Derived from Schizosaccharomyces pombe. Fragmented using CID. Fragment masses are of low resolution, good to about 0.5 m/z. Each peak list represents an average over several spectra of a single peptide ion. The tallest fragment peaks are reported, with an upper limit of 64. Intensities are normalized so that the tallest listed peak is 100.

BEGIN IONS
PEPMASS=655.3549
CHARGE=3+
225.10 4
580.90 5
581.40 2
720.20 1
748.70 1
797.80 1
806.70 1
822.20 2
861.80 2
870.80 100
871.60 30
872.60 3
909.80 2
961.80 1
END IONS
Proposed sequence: SHPFGHAVVAGVERYPLK (90%)
Formula: C91H138N26O23
Calculated mass: 1963.0428 Da
Share of listed intensity explained: 67%
Bond coverage: 1 of 17
Order not shown by the fragments: S1-H2, P3-K18
Assigned peaks: 225.10 (b2); 870.80 (y16^2)